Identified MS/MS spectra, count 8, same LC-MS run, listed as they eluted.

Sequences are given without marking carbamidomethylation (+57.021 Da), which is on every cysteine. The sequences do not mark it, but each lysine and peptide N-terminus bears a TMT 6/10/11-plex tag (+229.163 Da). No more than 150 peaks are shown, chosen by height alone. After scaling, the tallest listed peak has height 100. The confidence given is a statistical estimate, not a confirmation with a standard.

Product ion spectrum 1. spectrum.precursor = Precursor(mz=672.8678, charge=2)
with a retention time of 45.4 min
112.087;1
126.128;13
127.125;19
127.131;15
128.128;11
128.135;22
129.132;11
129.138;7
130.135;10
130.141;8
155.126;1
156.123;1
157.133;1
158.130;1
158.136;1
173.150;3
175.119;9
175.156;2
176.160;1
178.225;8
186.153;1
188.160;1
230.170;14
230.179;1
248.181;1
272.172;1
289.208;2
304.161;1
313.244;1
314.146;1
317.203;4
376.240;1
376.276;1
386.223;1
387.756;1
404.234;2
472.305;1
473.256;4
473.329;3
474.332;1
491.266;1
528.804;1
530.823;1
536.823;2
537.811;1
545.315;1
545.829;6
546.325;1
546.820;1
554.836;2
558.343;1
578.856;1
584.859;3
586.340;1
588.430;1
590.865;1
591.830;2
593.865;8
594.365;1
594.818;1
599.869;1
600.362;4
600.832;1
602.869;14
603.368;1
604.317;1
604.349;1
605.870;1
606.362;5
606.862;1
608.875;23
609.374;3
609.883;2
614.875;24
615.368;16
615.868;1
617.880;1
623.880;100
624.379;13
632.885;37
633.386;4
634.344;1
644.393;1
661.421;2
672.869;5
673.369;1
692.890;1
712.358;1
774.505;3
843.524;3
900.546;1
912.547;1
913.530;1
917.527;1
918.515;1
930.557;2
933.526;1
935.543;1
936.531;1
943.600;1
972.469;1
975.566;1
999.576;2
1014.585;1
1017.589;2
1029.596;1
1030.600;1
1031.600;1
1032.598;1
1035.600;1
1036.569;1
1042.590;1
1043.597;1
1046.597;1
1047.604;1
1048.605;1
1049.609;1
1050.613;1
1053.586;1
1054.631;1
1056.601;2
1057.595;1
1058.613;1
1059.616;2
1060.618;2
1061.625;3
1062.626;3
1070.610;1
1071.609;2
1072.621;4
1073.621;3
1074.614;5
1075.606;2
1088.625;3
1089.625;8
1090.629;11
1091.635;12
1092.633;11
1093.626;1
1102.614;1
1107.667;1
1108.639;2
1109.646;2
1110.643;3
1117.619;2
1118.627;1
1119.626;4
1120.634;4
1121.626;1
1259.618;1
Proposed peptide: SSS(+79.97)LKER, 0.98
Precursor mass error: -0.4 ppm
Identified fragments:
ion	m/z
imm. R-NH3	112.09
tag reporter	126.13
tag reporter	127.13
tag reporter	127.13
tag reporter	128.13
tag reporter	128.14
tag reporter	129.13
tag reporter	129.14
tag reporter	130.14
tag reporter	130.14
y1+	175.12
cleaved tag	230.17
a1+	289.21
y2+	304.16
b1+	317.20
a2+	376.24
b2-H2O+	386.22
y4++	387.76
b2+	404.23
b5-H3PO4++	472.31
b3-H3PO4+	473.26
b6-H3PO4++	536.82
b4-H3PO4+	586.34
parent-H3PO4++	623.88
parent-H3PO4++ isotope	624.38
y3-NH3+	644.39
y3+	661.42
parent++	672.87
parent++ isotope	673.37
y4+	774.51
y5-H3PO4+	843.52
y6-H3PO4+	930.56
b5-H3PO4+	943.60

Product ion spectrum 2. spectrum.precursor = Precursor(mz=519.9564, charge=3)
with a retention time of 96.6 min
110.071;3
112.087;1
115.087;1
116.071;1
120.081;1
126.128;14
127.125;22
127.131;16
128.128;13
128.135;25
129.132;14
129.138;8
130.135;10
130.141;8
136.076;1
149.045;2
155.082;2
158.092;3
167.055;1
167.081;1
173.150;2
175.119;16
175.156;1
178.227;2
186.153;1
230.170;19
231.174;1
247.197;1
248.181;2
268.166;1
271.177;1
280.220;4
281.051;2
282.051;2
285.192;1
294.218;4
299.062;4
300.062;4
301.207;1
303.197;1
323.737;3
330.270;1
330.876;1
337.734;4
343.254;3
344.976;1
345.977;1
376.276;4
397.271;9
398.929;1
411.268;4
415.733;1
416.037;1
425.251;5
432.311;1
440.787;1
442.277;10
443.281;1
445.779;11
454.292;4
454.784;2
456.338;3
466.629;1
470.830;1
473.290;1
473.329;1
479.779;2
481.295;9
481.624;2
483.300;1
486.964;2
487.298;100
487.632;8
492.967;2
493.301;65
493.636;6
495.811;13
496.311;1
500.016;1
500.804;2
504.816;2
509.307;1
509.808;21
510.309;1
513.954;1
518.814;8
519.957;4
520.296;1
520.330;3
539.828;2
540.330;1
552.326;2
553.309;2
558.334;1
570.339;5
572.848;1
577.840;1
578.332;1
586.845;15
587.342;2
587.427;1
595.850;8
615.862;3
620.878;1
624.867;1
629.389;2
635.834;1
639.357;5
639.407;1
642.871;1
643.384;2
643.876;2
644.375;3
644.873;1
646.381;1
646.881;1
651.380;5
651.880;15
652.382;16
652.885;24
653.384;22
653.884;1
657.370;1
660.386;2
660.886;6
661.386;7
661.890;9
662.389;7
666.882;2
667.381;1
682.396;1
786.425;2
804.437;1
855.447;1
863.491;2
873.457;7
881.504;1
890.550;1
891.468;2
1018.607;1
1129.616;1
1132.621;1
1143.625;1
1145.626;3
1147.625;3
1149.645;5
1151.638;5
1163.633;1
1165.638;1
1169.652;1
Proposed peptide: KSFS(+79.97)QPGLR, 0.99
Precursor mass error: -0.5 ppm
Identified fragments:
ion	m/z
imm. R-NH3	112.09
imm. F	120.08
tag reporter	126.13
tag reporter	127.13
tag reporter	127.13
tag reporter	128.13
tag reporter	128.14
tag reporter	129.13
tag reporter	129.14
tag reporter	130.14
tag reporter	130.14
y1-NH3+	158.09
y1+	175.12
cleaved tag	230.17
cleaved tag isotope	231.17
int. PGL	268.17
y2-NH3+	271.18
b1++	294.22
b2++	337.73
b3++	411.27
y4-NH3+	425.25
y4+	442.28
y4+ isotope	443.28
b4-H3PO4++	445.78
parent-H3PO4+++	487.30
parent-H3PO4+++ isotope	487.63
b5-H3PO4++	509.81
b5-H3PO4++ isotope	510.31
parent-H2O+++	513.95
parent+++	519.96
parent+++ isotope	520.30
y5-NH3+	553.31
b6-H3PO4++	558.33
y5+	570.34
b7-H3PO4++	586.85
b7-H3PO4++ isotope	587.34
b1+	587.43
b7++	635.83
y6-H3PO4+	639.36
b8-H3PO4++	643.38
y7-H3PO4+	786.43
y8-H3PO4+	873.46
b4-H3PO4+	890.55
b5-H3PO4+	1018.61

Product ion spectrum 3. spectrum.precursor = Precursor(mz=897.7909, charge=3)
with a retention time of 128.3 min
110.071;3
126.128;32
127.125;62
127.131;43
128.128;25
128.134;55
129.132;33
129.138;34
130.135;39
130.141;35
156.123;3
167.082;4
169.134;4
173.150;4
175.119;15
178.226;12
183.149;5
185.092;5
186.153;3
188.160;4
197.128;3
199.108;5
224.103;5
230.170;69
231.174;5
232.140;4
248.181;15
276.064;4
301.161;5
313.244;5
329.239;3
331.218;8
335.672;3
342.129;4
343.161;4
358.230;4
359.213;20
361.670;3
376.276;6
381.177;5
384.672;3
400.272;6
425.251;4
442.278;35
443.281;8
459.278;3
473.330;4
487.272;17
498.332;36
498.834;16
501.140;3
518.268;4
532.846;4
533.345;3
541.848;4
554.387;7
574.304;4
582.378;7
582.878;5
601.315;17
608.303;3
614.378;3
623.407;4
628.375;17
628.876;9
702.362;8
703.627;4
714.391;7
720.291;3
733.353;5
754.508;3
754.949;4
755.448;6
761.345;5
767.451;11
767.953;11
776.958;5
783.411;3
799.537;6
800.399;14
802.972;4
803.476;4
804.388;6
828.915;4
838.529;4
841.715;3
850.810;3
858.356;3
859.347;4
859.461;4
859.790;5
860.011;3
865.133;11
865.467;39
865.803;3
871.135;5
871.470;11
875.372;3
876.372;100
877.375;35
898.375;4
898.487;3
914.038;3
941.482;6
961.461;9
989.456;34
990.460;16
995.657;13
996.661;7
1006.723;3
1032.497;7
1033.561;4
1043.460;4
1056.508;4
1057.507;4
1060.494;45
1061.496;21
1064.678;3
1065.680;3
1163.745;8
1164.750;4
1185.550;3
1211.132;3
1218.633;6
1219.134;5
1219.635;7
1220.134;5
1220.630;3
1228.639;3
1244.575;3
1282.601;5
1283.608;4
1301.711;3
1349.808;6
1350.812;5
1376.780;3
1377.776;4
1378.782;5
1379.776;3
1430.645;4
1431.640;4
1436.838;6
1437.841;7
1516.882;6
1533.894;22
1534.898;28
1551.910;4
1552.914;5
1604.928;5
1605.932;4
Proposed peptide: EQNCDLAPSGEVS(+79.97)PVKPLGR, 0.99
Precursor mass error: +0.2 ppm
Identified fragments:
ion	m/z
tag reporter	126.13
tag reporter	127.13
tag reporter	127.13
tag reporter	128.13
tag reporter	128.13
tag reporter	129.13
tag reporter	129.14
tag reporter	130.14
tag reporter	130.14
int. PS-H2O	167.08
int. PV-CO	169.13
y1+	175.12
int. PS	185.09
int. PV	197.13
cleaved tag	230.17
cleaved tag isotope	231.17
y2+	232.14
int. CD	276.06
a1+	331.22
b1+	359.21
y5++	400.27
y4-NH3+	425.25
y4+	442.28
y4+ isotope	443.28
a2+	459.28
b2+	487.27
y7++	498.33
y7++ isotope	498.83
y8-H3PO4++	532.85
y8-H3PO4++ isotope	533.35
int. PVK	554.39
y9-H3PO4++	582.38
y9-H3PO4++ isotope	582.88
b3+	601.32
a4+	733.35
b4+	761.35
y13-H3PO4++	767.45
y13-H3PO4++ isotope	767.95
y5+	799.54
y14-H3PO4++	802.97
y14-H3PO4++ isotope	803.48
b5-H2O+	858.36
b5-NH3+	859.35
parent-H3PO4+++	865.13
b5+	876.37
b5+ isotope	877.38
a6+	961.46
b6+	989.46
b6+ isotope	990.46
y7+	995.66
y7+ isotope	996.66
a7+	1032.50
b7-NH3+	1043.46
b7+	1060.49
b7+ isotope	1061.50
y8-H3PO4+	1064.68
y8-H3PO4+ isotope	1065.68
y9-H3PO4+	1163.75
y9-H3PO4+ isotope	1164.75
b9+	1244.58
y11-H3PO4+	1349.81
y11-H3PO4+ isotope	1350.81
b11+	1430.65
b11+ isotope	1431.64
y12-H3PO4+	1436.84
y12-H3PO4+ isotope	1437.84
y13-H3PO4+	1533.89
y13-H3PO4+ isotope	1534.90
y14-H3PO4+	1604.93
y14-H3PO4+ isotope	1605.93

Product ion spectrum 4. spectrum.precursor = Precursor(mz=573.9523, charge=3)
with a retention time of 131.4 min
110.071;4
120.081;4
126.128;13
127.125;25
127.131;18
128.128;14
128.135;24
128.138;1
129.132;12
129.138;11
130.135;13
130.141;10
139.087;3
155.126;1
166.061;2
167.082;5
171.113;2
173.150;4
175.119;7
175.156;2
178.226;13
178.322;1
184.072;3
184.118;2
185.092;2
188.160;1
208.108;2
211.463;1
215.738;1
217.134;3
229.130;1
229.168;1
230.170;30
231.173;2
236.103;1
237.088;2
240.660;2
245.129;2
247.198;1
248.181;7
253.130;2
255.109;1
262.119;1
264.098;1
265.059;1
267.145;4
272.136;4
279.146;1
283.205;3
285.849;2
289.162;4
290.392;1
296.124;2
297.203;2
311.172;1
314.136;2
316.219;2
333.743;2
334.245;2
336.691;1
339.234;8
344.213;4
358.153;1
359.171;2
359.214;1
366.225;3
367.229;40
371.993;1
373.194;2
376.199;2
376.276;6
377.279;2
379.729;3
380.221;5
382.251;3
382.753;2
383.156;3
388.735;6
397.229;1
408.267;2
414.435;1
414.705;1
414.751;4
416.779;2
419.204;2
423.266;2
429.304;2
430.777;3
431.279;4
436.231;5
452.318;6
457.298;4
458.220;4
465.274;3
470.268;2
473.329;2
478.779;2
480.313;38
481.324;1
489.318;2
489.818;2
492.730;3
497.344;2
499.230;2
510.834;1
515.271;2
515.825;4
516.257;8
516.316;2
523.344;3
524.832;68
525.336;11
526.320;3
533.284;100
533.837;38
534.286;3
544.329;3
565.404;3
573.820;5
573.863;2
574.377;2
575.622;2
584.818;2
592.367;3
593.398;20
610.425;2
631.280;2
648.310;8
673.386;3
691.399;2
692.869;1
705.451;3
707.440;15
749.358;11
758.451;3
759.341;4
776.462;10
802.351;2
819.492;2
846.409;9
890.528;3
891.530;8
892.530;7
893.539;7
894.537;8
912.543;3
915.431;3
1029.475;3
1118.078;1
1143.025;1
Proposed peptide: HLLNS(+79.97)PTDPFNR, 0.99
Precursor mass error: +0.4 ppm
Identified fragments:
ion	m/z
imm. H	110.07
imm. F	120.08
tag reporter	126.13
tag reporter	127.13
tag reporter	127.13
tag reporter	128.13
tag reporter	128.14
tag reporter	128.14
tag reporter	129.13
tag reporter	129.14
tag reporter	130.14
tag reporter	130.14
y1+	175.12
b1++	184.12
int. PF-CO	217.13
cleaved tag	230.17
cleaved tag isotope	231.17
b2++	240.66
int. PF	245.13
int. FN	262.12
int. S(+79.97)P	265.06
y4++	267.15
y2-NH3+	272.14
y2+	289.16
int. PTD-H2O	296.12
b3++	297.20
int. PTD	314.14
a1+	339.23
int. PFN	359.17
b1+	367.23
b5-H3PO4++	388.74
y7-H2O++	414.71
y3-NH3+	419.20
y3+	436.23
a2+	452.32
y8-H3PO4++	458.22
b2+	480.31
y4-H2O+	515.27
y4-NH3+	516.26
y4+	533.28
y4+ isotope	534.29
a3+	565.40
b3+	593.40
y5-NH3+	631.28
y5+	648.31
b4+	707.44
y6+	749.36
b5-H3PO4+	776.46
y7+	846.41
y8-H3PO4+	915.43
y9-H3PO4+	1029.48

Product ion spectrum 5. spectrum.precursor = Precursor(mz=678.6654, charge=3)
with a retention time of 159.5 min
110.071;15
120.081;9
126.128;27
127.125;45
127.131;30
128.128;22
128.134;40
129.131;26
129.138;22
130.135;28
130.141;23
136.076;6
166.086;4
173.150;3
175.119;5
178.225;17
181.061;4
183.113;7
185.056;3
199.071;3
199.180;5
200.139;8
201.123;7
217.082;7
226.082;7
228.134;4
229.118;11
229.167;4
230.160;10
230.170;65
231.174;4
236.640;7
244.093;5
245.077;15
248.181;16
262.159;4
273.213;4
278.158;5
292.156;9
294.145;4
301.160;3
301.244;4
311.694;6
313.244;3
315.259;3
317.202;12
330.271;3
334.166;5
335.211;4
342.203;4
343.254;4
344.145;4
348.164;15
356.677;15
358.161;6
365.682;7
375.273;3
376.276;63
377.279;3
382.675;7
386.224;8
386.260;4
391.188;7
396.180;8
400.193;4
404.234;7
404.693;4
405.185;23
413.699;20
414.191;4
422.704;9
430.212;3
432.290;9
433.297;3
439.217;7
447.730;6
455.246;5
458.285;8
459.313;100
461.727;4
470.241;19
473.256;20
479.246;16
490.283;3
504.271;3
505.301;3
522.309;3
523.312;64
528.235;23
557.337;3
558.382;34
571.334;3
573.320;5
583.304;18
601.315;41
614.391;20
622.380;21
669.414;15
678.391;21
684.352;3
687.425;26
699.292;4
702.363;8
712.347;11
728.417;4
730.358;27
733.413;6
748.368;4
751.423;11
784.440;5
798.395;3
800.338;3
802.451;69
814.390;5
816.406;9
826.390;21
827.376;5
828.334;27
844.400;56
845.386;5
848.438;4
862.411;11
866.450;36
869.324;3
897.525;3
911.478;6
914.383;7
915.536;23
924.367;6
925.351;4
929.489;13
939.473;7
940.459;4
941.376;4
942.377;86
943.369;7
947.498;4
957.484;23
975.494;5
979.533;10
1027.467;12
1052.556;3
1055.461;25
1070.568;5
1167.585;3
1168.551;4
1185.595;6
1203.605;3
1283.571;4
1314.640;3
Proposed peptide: SSS(+79.97)QENLLDEVM(+15.99)K, 0.95
Precursor mass error: -2.5 ppm
Identified fragments:
ion	m/z
tag reporter	126.13
tag reporter	127.13
tag reporter	127.13
tag reporter	128.13
tag reporter	128.13
tag reporter	129.13
tag reporter	129.14
tag reporter	130.14
tag reporter	130.14
y2-CH4SO++	230.16
cleaved tag	230.17
cleaved tag isotope	231.17
y2++	262.16
y3++	311.69
b1+	317.20
int. LLD	342.20
int. DEV	344.15
int. LDE	358.16
y1+	376.28
y1+ isotope	377.28
b2-H2O+	386.22
b2+	404.23
y2-CH4SO+	459.31
b3-H3PO4+	473.26
y2-H2O+	505.30
y2+	523.31
y3-CH4SO+	558.38
b4-H3PO4+	601.32
y3+	622.38
y4-CH4SO+	687.43
b4+	699.29
b5-H3PO4+	730.36
y4-H2O+	733.41
y4+	751.42
a5+	800.34
y5-CH4SO+	802.45
b5+	828.33
b6-H3PO4+	844.40
y5-H2O+	848.44
y5+	866.45
a6+	914.38
y6-CH4SO+	915.54
b6-H2O+	924.37
b6-NH3+	925.35
b6+	942.38
b7-H3PO4+	957.48
y6+	979.53
a7+	1027.47
b7+	1055.46
b8-H3PO4+	1070.57
b8+	1168.55
b9-H3PO4+	1185.60
b9+	1283.57
b10-H3PO4+	1314.64

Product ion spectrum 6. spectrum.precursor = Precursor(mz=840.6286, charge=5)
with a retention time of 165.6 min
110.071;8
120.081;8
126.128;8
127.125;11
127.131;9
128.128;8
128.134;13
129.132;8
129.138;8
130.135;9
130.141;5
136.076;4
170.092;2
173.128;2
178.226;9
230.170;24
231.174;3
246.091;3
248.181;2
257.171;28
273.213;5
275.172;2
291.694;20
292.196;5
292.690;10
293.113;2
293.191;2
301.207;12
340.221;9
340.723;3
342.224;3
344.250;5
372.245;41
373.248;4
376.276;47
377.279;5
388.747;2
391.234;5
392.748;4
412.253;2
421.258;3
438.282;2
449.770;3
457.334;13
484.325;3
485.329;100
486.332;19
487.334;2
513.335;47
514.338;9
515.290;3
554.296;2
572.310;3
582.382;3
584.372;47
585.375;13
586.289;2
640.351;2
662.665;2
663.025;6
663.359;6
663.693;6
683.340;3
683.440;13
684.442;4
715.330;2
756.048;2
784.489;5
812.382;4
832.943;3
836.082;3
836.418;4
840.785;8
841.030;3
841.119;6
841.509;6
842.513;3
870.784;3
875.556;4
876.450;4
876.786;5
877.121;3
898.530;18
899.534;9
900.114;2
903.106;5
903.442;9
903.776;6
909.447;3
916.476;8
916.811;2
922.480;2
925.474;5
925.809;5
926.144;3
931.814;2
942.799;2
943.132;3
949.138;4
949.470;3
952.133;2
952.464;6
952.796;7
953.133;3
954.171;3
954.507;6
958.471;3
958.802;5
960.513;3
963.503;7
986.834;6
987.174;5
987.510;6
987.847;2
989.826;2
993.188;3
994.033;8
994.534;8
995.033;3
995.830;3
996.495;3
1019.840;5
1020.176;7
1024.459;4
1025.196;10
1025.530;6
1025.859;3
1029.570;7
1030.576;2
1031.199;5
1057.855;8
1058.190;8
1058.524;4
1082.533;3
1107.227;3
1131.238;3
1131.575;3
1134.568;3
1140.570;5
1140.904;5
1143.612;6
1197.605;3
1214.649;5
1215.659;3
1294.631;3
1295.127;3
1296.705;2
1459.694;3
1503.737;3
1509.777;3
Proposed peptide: AAIPPPVYEEPDRPRS(+79.97)PTGPSNSFLANMGGTVAHK, 0.90
Precursor mass error: -0.2 ppm
Identified fragments:
ion	m/z
imm. H	110.07
imm. F	120.08
tag reporter	126.13
tag reporter	127.13
tag reporter	127.13
tag reporter	128.13
tag reporter	128.13
tag reporter	129.13
tag reporter	129.14
tag reporter	130.14
tag reporter	130.14
imm. Y	136.08
cleaved tag	230.17
cleaved tag isotope	231.17
int. NM	246.09
y2++	257.17
a1+	273.21
y3++	292.69
int. YE	293.11
y3++ isotope	293.19
b1+	301.21
y4++	342.22
a2+	344.25
b2+	372.25
b2+ isotope	373.25
y1+	376.28
y1+ isotope	377.28
int. PPPV	391.23
y5++	392.75
y6-H2O++	412.25
y6++	421.26
y7++	449.77
a3+	457.33
b3+	485.33
b3+ isotope	486.33
b3+ 2nd isotope	487.33
y2+	513.34
y2+ isotope	514.34
y8++	515.29
int. PPPVY	554.30
y9++	572.31
b4+	582.38
y3+	584.37
y3+ isotope	585.38
int. PPVYE	586.29
int. PPPVYE	683.34
y4+	683.44
y4+ isotope	684.44
int. PPVYEE	715.33
y5+	784.49
b13++	832.94
b7+	875.56
y7+	898.53
y7+ isotope	899.53
b16-H3PO4++	994.03
b16-H3PO4++ isotope	994.53
b16-H3PO4++ 2nd isotope	995.03
b25+++	995.83
y8+	1029.57
y8+ isotope	1030.58
y9+	1143.61
y10+	1214.65
y10+ isotope	1215.66
b10+	1296.71

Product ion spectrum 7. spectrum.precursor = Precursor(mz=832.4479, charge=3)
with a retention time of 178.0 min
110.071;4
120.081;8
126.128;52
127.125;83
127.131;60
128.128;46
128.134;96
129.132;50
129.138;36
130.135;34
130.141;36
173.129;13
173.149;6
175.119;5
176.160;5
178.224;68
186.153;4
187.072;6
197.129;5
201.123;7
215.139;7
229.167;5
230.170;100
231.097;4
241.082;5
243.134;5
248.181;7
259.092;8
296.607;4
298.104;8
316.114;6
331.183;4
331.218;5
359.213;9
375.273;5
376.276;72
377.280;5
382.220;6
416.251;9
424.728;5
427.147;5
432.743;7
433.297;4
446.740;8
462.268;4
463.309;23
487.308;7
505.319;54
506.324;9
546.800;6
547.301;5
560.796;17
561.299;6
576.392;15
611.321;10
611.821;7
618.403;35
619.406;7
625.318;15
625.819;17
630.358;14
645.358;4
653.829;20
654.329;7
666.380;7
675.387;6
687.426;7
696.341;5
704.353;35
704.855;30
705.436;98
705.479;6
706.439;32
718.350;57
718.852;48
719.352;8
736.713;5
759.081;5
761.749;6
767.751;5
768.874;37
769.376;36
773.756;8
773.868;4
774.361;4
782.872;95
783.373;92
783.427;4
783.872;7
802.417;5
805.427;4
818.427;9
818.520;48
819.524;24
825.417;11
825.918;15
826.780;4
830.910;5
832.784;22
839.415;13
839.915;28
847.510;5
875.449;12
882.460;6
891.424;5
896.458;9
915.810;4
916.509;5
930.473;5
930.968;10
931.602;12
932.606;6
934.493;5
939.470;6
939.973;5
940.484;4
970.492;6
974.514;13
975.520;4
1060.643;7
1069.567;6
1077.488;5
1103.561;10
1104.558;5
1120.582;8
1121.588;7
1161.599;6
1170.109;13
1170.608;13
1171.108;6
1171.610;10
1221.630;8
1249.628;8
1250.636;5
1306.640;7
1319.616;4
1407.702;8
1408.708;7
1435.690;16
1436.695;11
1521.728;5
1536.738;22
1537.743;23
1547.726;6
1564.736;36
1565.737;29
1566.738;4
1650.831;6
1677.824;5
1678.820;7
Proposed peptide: EFRETVEEGEEIISLEK, 0.99
Precursor mass error: +0.4 ppm
Identified fragments:
ion	m/z
imm. F	120.08
tag reporter	126.13
tag reporter	127.13
tag reporter	127.13
tag reporter	128.13
tag reporter	128.13
tag reporter	129.13
tag reporter	129.14
tag reporter	130.14
tag reporter	130.14
int. TV-CO	173.13
int. EG	187.07
int. TV	201.12
int. EI-CO	215.14
cleaved tag	230.17
int. ET	231.10
int. EE-H2O	241.08
int. EI	243.13
int. EE	259.09
int. EEG-H2O	298.10
int. EEG	316.11
a1+	331.22
b1+	359.21
y1+	376.28
y1+ isotope	377.28
b5++	446.74
y2-H2O+	487.31
y2+	505.32
y2+ isotope	506.32
b7++	560.80
b7++ isotope	561.30
y3+	618.40
y3+ isotope	619.41
b8++	625.32
b8++ isotope	625.82
b3-NH3+	645.36
b9++	653.83
b9++ isotope	654.33
y4-H2O+	687.43
y4+	705.44
y4+ isotope	706.44
b10++	718.35
b10++ isotope	718.85
b10++ 2nd isotope	719.35
b11-H2O++	773.87
b11-NH3++	774.36
b11++	782.87
b11++ isotope	783.37
b11++ 2nd isotope	783.87
y5+	818.52
y5+ isotope	819.52
parent-NH3+++	826.78
b12++	839.42
b5-NH3+	875.45
b14-H2O++	930.47
b14-H2O++ isotope	930.97
y6+	931.60
y6+ isotope	932.61
b14++	939.47
b14++ isotope	939.97
b6-NH3+	974.51
b6-NH3+ isotope	975.52
y7+	1060.64
b7-NH3+	1103.56
b7-NH3+ isotope	1104.56
b7+	1120.58
b7+ isotope	1121.59
a8+	1221.63
b8+	1249.63
b8+ isotope	1250.64
b9+	1306.64
a10+	1407.70
a10+ isotope	1408.71
b10+	1435.69
b10+ isotope	1436.70
a11+	1536.74
a11+ isotope	1537.74
b11+	1564.74
b11+ isotope	1565.74
b11+ 2nd isotope	1566.74
b12+	1677.82
b12+ isotope	1678.82

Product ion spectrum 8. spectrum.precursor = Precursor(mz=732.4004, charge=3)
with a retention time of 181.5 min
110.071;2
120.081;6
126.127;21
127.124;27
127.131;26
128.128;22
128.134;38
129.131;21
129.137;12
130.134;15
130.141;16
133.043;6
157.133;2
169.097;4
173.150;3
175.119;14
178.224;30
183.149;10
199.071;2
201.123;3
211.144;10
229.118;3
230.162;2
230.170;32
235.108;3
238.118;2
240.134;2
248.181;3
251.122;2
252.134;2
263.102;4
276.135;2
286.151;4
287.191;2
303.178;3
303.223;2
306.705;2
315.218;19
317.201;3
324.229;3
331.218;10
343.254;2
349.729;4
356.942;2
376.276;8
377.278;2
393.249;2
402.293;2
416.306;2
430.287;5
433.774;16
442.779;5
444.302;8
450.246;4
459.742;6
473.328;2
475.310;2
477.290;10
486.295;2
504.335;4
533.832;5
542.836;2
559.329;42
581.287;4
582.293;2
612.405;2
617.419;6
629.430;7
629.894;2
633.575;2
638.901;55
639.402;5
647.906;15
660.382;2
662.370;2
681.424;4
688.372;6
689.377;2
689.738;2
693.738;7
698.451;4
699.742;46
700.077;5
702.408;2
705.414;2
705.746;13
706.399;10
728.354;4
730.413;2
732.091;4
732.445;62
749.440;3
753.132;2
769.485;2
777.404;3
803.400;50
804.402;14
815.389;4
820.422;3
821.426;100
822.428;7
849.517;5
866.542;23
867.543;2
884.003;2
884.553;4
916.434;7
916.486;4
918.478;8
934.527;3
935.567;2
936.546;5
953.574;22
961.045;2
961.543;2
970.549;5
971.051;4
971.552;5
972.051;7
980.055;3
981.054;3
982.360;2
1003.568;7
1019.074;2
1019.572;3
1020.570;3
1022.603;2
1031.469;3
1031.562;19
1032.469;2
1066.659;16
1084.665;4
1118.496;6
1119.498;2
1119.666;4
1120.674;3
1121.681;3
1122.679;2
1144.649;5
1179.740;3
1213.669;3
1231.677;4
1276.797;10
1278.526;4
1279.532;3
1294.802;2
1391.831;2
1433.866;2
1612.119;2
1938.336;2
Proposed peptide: TLDFDPLLSPAS(+79.97)PKR, 0.99
Precursor mass error: -0.5 ppm
Identified fragments:
ion	m/z
imm. F	120.08
tag reporter	126.13
tag reporter	127.12
tag reporter	127.13
tag reporter	128.13
tag reporter	128.13
tag reporter	129.13
tag reporter	129.14
tag reporter	130.13
tag reporter	130.14
int. PA	169.10
y1+	175.12
int. PL-CO	183.15
int. LS	201.12
int. PL	211.14
int. LD	229.12
cleaved tag	230.17
int. DF-CO	235.11
int. DF	263.10
a1+	303.22
y3-NH3++	306.71
y3++	315.22
int. PLL	324.23
b1+	331.22
y4-H3PO4++	349.73
a2+	416.31
y6-H3PO4++	433.77
b2+	444.30
y7-H3PO4++	477.29
y8-H3PO4++	533.83
b3+	559.33
y3-NH3+	612.41
y3+	629.43
y10-H3PO4++	638.90
y10-H3PO4++ isotope	639.40
y4-H3PO4+	698.45
parent-H3PO4+++	699.74
parent-H3PO4+++ isotope	700.08
b4+	706.40
y5-H3PO4+	769.49
b5+	821.43
b5+ isotope	822.43
y6-H3PO4+	866.54
y6-H3PO4+ isotope	867.54
y14-H3PO4++	884.00
b6+	918.48
y7-H3PO4+	953.57
a7+	1003.57
b7+	1031.56
y8-H3PO4+	1066.66
b8+	1144.65
y9-H3PO4+	1179.74
b9-H2O+	1213.67
b9+	1231.68
y10-H3PO4+	1276.80
y11-H3PO4+	1391.83

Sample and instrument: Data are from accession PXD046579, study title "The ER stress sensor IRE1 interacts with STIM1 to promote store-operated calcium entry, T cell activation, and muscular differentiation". Organism of origin: Mus musculus. Proteolysis: trypsin. Setup: Orbitrap Fusion Lumos, HCD.